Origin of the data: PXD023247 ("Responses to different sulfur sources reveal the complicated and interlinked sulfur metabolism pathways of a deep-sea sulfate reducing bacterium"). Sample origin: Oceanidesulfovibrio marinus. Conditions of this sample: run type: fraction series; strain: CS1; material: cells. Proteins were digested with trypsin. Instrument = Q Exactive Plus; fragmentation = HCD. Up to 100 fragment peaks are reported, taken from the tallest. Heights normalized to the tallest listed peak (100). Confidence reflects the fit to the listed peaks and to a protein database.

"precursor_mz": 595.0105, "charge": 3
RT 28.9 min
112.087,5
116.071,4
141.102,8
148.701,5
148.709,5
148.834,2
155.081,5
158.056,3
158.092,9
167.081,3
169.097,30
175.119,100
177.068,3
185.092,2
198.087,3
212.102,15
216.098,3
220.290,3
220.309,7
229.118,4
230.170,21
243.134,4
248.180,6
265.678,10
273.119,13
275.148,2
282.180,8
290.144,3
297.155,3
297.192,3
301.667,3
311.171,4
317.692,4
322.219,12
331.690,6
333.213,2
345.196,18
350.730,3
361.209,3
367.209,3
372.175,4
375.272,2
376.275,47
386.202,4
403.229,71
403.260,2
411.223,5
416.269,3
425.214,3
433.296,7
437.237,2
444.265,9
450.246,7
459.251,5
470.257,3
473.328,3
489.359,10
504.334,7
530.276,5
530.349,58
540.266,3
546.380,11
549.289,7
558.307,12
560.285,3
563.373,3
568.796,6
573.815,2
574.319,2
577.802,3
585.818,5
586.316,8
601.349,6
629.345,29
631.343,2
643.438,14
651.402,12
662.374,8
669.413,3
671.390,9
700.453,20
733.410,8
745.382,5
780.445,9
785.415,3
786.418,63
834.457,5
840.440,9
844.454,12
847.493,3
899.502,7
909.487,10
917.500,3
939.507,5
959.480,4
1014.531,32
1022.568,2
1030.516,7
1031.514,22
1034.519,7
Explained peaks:
- intact tag, 230.17
- y3++, 265.68
- b1+, 345.20
- y1+, 376.28
- y2-NH3+, 416.27
- y2+, 433.30
- b3+, 530.28
- y3+, 530.35
- a4+, 601.35
- b4+, 629.35
- b6+, 840.44
- b7+, 939.51
Proposed peptide: (tmt)-DANVPNVNTVPGK(tmt)
Assignment confidence: high, 99%
Mods: a TMT 6/10/11-plex tag on the N-terminus and a TMT 6/10/11-plex tag on K13 | Calculated monoisotopic mass: 1782.0041 Da | Precursor mass error: +3.1 ppm | Share of listed intensity explained: 22% | Neutral mass: 1782.010 Da | Residues whose order the peaks leave open: A2-N3, P5-N6, N8-V10
Another precursor seems to contribute: (tmt)-DVNLDLDR [z=2] - y1+ 175.12, y2+ 290.14, y3+ 403.23, b2+ 444.27, b3+ 558.31, y5+ 631.34, b4+ 671.39, y6+ 745.38, b5+ 786.42, y7+ 844.45, b6+ 899.50, b7+ 1014.53